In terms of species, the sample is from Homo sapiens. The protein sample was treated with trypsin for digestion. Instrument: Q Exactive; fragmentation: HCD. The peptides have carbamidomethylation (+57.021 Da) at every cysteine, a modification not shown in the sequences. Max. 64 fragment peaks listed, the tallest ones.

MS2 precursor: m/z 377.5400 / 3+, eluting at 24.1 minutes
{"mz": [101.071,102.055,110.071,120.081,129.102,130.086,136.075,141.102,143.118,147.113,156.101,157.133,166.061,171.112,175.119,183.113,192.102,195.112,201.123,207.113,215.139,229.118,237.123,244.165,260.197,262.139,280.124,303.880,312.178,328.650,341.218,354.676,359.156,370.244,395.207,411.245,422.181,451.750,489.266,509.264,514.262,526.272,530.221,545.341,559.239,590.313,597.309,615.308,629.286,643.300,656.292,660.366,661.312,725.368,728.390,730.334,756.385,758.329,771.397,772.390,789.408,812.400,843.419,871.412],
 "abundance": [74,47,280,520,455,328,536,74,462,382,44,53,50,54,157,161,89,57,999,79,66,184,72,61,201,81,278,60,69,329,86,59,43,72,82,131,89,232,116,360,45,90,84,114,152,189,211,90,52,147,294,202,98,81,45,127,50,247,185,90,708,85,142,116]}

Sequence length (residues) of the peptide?
The peptide is 9 residues long.

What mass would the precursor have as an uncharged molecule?
Applying (m/z − 1.00728) × 3 yields 1129.598 Da.

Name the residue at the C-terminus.
It is lysine (K).

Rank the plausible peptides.
  LDIEDREIK | almost certain, 99%

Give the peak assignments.
ion	m/z
a2	201.123
y6	789.408
y1-H2O	129.102
y1	147.113
y8++	509.264
y1-NH3	130.086
y7++	451.750
y5	660.366
y2	260.197
y6-H2O	771.397
b2	229.118
a7	843.419
b7	871.412
y4	545.341
y6-NH3	772.390
internal EDRE	530.221
y6++	395.207
imm E	102.055
internal IEDR	514.262

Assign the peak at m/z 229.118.
Identity of m/z 229.118: b2 - the first 2 residues (LD), charge 1+.

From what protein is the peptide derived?
Titin (TTN, Q8WZ42), residues 13027 to 13035.

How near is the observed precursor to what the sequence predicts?
From the calculated m/z, 377.5399, an error of +0.2 ppm follows.